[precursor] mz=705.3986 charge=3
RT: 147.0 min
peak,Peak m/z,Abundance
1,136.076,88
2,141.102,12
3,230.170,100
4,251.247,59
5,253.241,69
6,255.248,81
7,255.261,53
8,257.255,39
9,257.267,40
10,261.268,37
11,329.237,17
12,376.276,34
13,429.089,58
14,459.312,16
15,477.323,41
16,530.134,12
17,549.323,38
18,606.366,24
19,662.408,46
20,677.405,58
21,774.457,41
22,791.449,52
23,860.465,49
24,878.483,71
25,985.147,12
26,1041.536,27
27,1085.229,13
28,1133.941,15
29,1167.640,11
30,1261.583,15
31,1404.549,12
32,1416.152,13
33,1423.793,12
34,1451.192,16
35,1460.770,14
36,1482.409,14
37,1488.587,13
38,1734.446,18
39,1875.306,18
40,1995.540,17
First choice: [+229.1629]-VYGIESYVLSPAETK[+229.1629] (99%)
Molecular formula: C92[13C]8H158N18[15N]2O29
Calculated monoisotopic mass: 2113.1713 Da
Matched intensity: 51%
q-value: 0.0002
Peak assignments: 376.276 = y1 +K[+229.1629], 477.323 = y2 +T, 606.366 = y3 +E, 677.405 = y4 +A, 774.457 = y5 +P, 329.237 = b1 +[+229.1629]-V, 549.323 = b3 +YG, 662.408 = b4 +I, 791.449 = b5 +E, 878.483 = b6 +S, 1041.536 = b7 +Y, 459.312 = y2-H2O, 860.465 = b6-H2O, 136.076 = Imm-Y, 230.170 = cleaved tag

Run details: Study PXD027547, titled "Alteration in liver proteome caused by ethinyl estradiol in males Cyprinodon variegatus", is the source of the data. The sample originates from Cyprinodon variegatus. Recorded for this sample: run type: fraction series; material: liver; sex: male; TMT mix: 5 ethinyl estradiol 100 ng/L pools and 5 solvent control (DMSO) pools; time: 7 days exposure. Digestion enzyme: trypsin. The spectra were recorded on LTQ Orbitrap Elite.